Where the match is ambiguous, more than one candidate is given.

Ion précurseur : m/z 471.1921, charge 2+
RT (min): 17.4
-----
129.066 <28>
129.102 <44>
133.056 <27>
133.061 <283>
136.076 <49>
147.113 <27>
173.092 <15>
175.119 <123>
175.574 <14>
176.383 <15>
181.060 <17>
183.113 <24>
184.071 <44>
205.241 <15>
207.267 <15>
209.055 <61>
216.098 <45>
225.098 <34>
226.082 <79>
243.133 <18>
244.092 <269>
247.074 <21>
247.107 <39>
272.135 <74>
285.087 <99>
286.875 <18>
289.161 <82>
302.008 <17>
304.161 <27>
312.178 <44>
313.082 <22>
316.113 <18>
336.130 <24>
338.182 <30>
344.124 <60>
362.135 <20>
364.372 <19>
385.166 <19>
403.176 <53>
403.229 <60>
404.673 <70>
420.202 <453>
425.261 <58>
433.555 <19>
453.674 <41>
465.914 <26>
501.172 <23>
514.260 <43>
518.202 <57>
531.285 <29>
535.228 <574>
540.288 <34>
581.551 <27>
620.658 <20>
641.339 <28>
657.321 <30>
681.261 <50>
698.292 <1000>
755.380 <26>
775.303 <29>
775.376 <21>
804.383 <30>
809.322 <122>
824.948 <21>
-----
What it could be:
* DQYDMNR - confident
Mass error: -1.3 ppm
Explained intensity: 65%
Bond coverage: 5 of 6
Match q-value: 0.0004
From protein: Cytidylate kinase (cmk, P63805)
Location: 177-183
Taxon: Staphylococcus aureus
Measured neutral mass: 940.370 Da
Order not fixed by the main ion series: D1-Q2
Fragment ions: 136.076 immonium Y | 175.119 y1 | 216.098 a2 | 226.082 b2-18 | 244.092 b2 | 247.074 int. DM | 272.135 y2-17 | 289.161 y2 | 403.176 y3-17 | 404.673 y6-18(2+) | 420.202 y3 | 518.202 y4-17 | 535.228 y4 | 681.261 y5-17 | 698.292 y5 | 809.322 y6-17
Probably mixed in: AESHLENDDDNTDIHR, 4+, precursor 470.96. Ions: 312.178 y2 | 425.261 y3 | 540.288 y4 | 641.339 y5 | 755.380 y6

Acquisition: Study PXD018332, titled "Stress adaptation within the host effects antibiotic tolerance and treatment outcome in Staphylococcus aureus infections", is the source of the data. The sample was obtained from Staphylococcus aureus. Sample details: extract: insoluble protein fraction, trypsin digest. The digestion used trypsin. Instrument: Q Exactive.